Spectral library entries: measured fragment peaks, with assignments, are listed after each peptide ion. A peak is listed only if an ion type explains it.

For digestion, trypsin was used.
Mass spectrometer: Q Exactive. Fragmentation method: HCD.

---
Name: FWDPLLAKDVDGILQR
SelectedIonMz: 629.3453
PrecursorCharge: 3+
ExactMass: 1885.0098
mz_values: [159.092,175.119,183.149,211.144,213.087,302.114,306.160,324.229,326.170,334.157,439.256,586.372,670.896,701.390,719.425,800.463,915.484,1043.584,1114.625,1227.716]
intensity_values: [40.5,39.3,36.3,55.5,17.9,19.5,42.1,38.4,30.0,16.3,19.3,100.0,16.9,19.8,42.3,35.9,75.4,50.4,77.3,22.7]
annotation: ["W immonium","y(1)","internal PL-CO","internal PL","internal DP","internal WD","a(2)","internal PLL","internal DPL","b(2)","internal DPLL","y(5)","y(12)^2","y(6)","y(13)^2","y(7)","y(8)","y(9)","y(10)","y(11)"]
ID confidence: 99%

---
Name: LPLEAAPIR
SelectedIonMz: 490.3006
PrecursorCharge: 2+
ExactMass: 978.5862
mz_values: [70.066,84.045,86.097,102.055,112.087,158.092,175.119,183.149,211.144,215.138,243.134,306.215,314.171,324.227,340.187,368.229,385.258,411.225,433.758,439.265,453.269,456.293,527.331,638.362,656.373,769.458,866.510]
intensity_values: [100.0,7.3,69.2,7.4,2.2,3.0,20.9,66.5,37.2,3.2,2.8,2.4,2.7,1.9,9.9,10.5,12.3,2.8,10.3,1.8,2.3,9.9,35.4,3.0,61.2,46.5,10.2]
annotation: ["P immonium","E-H2O immonium","L/I immonium","E immonium","R-NH3 immonium","y(1)-NH3","y(1)","a(2)","b(2)","internal LE-CO","internal LE","b(3)-H2O","internal LEA","b(3)","internal PLE","y(3)-NH3","y(3)","internal PLEA","y(8)^2","y(4)-NH3","b(4)","y(4)","y(5)","y(6)-H2O","y(6)","y(7)","y(8)"]
ID confidence: 99%

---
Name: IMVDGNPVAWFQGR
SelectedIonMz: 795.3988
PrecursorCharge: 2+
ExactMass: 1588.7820
mz_values: [120.080,159.091,169.134,173.056,175.119,197.129,215.103,217.137,245.132,268.165,480.756,507.268,693.345,764.381,960.504,1131.568,1246.598,1345.665]
intensity_values: [12.2,29.1,50.6,11.4,10.9,9.5,8.4,56.4,41.5,9.8,8.9,15.8,28.1,38.1,100.0,26.0,32.6,28.1]
annotation: ["F immonium","W immonium","internal PV-CO","internal DG","y(1)","internal PV","internal VD","a(2)","b(2)","internal PVA","y(8)^2","y(4)","y(5)","y(6)","y(8)","y(10)","y(11)","y(12)"]
ID confidence: 99%

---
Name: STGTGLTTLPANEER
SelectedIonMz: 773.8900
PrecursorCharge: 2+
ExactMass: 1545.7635
mz_values: [171.076,175.119,215.138,228.097,304.161,347.153,715.337,828.421,929.461,1200.619]
intensity_values: [11.0,19.1,11.1,10.0,13.8,8.9,100.0,18.7,49.8,26.8]
annotation: ["b(2)-H2O","y(1)","internal LT","b(3)-H2O","y(2)","b(4)","y(6)","y(7)","y(8)","y(11)"]
ID confidence: 99%